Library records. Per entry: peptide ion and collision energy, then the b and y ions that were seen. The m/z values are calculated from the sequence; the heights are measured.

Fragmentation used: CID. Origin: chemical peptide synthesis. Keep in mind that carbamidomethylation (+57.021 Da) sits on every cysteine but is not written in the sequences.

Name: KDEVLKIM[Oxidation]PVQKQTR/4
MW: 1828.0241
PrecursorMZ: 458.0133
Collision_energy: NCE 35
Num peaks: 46
138.587 1 y2++
175.119 12 y1
187.090 1 b3++
202.616 10 y3++
238.478 1 b6+++
244.129 9 b2
266.664 9 y4++
276.167 23 y2
276.173 23 b7+++
286.171 3 y7+++
325.184 11 b8+++
357.213 8 b6++
357.535 8 b9+++
372.878 33 y9+++
373.172 33 b3
380.227 3 y6++
390.558 9 b10+++
404.225 95 y3
415.576 27 y10+++
472.240 14 b4
475.943 4 b12+++
518.629 26 b13+++
532.320 62 y4
535.799 7 b9++
552.311 9 b14+++
558.813 100 y9++
585.324 76 b5
585.334 76 b10++
622.861 70 y10++
649.363 19 b11++
660.379 51 y5
679.403 55 y11++
713.410 35 b12++
713.419 35 b6
728.937 21 y12++
759.447 3 y6
777.440 1 b13++
793.458 1 y13++
826.503 4 b7
856.500 21 y7
973.539 2 b8
1003.535 1 y8
1070.591 1 b9
1116.619 1 y9
1169.660 1 b10
1297.718 1 b11

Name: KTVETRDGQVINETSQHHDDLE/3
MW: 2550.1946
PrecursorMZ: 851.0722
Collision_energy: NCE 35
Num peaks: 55
261.145 3 y2
280.158 1 b5++
329.218 1 b3
358.208 1 b6++
376.171 1 y3
383.162 1 y6++
415.722 2 b7++
447.191 1 y7++
458.261 4 b4
490.707 1 y8++
491.198 3 y4
508.262 9 b9++
541.231 6 y9++
557.796 21 b10++
559.309 3 b5
605.752 15 y10++
614.338 33 b11++
628.257 20 y5
662.774 22 y11++
671.360 18 b12++
715.410 7 b6
719.316 7 y12++
735.881 17 b13++
765.316 72 y6
768.850 17 y13++
786.405 39 b14++
829.921 19 b15++
830.437 37 b7
861.390 8 y15++
887.458 6 b8
893.375 7 y7
893.950 21 b16++
918.903 6 y16++
962.480 51 b17++
980.407 24 y8
1015.517 14 b9
1047.478 24 y18++
1081.454 33 y9
1088.522 22 b19++
1111.999 18 y19++
1114.585 11 b10
1146.036 38 b20++
1161.533 42 y20++
1210.497 13 y10
1212.057 100 y21++
1227.669 7 b11
1324.540 24 y11
1341.712 1 b12
1437.624 7 y12
1470.755 1 b13
1536.693 3 y13
1658.834 1 b15
1721.773 3 y15
1786.893 1 b16
1836.799 1 y16

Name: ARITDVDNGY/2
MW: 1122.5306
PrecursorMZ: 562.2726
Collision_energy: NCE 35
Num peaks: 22
182.081 18 y1
228.146 7 b2
239.103 23 y2
279.156 1 b5++
328.690 1 b6++
341.230 7 b3
353.146 12 y3
386.203 2 b7++
442.277 23 b4
443.225 7 b8++
468.173 25 y4
471.736 35 b9++
557.304 10 b5
567.241 2 y5
656.373 100 b6
682.268 11 y6
771.400 36 b7
783.316 4 y7
885.442 41 b8
896.400 5 y8
942.464 42 b9
1052.501 1 y9

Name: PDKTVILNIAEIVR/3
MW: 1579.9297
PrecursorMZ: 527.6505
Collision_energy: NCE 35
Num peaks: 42
171.095 1 b3++
175.119 2 y1
194.139 1 y3++
213.087 1 b2
221.618 1 b4++
271.153 1 b5++
274.187 3 y2
294.179 2 y5++
327.695 2 b6++
341.182 5 b3
350.721 3 y6++
384.237 7 b7++
387.271 13 y3
407.743 3 y7++
441.258 10 b8++
442.230 9 b4
464.285 4 y8++
497.800 15 b9++
516.314 43 y4
520.827 2 y9++
533.319 1 b10++
541.298 4 b5
570.361 1 y10++
587.351 100 y5
597.840 4 b11++
620.885 1 y11++
654.382 12 b6
684.932 3 y12++
700.435 15 y6
703.916 1 b13++
742.446 4 y13++
767.466 10 b7
814.478 12 y7
881.509 17 b8
927.562 2 y8
994.593 1 b9
1040.646 1 y9
1065.630 1 b10
1139.715 1 y10
1194.673 1 b11
1240.762 1 y11
1307.757 1 b12

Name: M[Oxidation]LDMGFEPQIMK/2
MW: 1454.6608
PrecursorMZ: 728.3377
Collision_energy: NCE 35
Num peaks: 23
261.127 11 b2
278.153 11 y2
373.199 5 y6++
376.154 21 b3
391.237 8 y3
507.194 17 b4
519.296 5 y4
564.216 22 b5
598.278 27 y10++
616.349 62 y5
654.820 22 y11++
711.284 100 b6
745.391 28 y6
840.327 28 b7
892.460 22 y7
937.379 4 b8
949.481 43 y8
1065.438 8 b9
1080.522 28 y9
1178.522 24 b10
1195.549 38 y10
1308.633 10 y11
1309.562 25 b11

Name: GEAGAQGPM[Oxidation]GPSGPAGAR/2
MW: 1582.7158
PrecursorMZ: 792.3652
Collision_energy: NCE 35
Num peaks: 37
246.156 5 y2
258.108 4 b3
303.178 9 y3
315.130 2 b4
374.215 4 y4
385.201 3 y9++
386.167 6 b5
458.719 1 y10++
471.267 17 y5
507.245 5 y11++
514.226 19 b6
528.289 21 y6
535.756 4 y12++
571.247 17 b7
599.785 42 y13++
615.321 5 y7
635.304 14 y14++
663.815 26 y15++
668.300 8 b8
699.333 35 y16++
712.374 36 y8
769.395 64 y9
815.335 8 b9
872.357 13 b10
916.431 6 y10
969.409 3 b11
1013.483 70 y11
1056.442 11 b12
1070.505 100 y12
1113.463 10 b13
1198.563 12 y13
1269.600 5 y14
1281.553 8 b15
1326.622 4 y15
1338.574 6 b16
1397.659 1 y16
1409.611 8 b17